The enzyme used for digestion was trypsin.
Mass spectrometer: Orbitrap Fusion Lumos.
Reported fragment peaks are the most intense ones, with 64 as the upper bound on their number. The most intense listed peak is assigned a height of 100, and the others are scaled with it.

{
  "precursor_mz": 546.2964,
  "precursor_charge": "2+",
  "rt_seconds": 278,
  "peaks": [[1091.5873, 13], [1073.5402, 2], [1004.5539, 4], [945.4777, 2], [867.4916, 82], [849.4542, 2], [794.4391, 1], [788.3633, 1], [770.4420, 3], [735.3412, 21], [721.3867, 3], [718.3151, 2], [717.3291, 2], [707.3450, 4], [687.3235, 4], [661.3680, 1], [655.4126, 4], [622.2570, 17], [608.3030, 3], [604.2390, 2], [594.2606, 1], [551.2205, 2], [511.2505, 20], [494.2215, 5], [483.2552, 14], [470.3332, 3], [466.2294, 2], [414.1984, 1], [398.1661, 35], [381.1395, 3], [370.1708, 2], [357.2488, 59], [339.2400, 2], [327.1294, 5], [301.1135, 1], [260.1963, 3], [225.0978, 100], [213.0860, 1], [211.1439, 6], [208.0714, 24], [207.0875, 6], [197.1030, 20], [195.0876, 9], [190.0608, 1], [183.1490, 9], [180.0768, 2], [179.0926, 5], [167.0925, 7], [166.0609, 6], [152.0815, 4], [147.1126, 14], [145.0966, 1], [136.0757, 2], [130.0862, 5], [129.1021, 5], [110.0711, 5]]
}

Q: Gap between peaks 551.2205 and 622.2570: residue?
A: The residue matching the gap of 71.0365 is alanine (A), residue mass 71.0371.

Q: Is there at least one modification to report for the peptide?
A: No reportable modification.

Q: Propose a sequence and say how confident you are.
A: SHPDNAIPIK - 99%

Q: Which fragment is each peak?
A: 110.0711 is imm. H, 129.1021 is y1-H2O, 130.0862 is y1-NH3, 147.1126 is y1, 183.1490 is internal IP-CO, 197.1030 is a2, 207.0875 is b2-H2O, 211.1439 is internal IP, 213.0860 is internal PD, 225.0978 is b2, 260.1963 is y2, 301.1135 is internal DNA, 327.1294 is internal PDN, 339.2400 is y3-H2O, 357.2488 is y3, 398.1661 is internal PDNA, 414.1984 is internal DNAI, 470.3332 is y4, 511.2505 is internal PDNAI, 551.2205 is b5, 594.2606 is a6, 608.3030 is internal PDNAIP, 622.2570 is b6, 655.4126 is y6, 707.3450 is a7, 717.3291 is b7-H2O, 718.3151 is b7-NH3, 735.3412 is b7, 770.4420 is y7, 867.4916 is y8, 945.4777 is b9, 1004.5539 is y9, 1091.5873 is prec

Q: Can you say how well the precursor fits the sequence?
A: The calculated m/z equals 546.2958; accordingly, the error equals +1.0 ppm.

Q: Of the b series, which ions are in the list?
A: b2, b5, b6, b7 and b9.

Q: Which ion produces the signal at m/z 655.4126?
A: The ion at m/z 655.4126 is y6, corresponding to the last 6 residues (NAIPIK), charge 1+.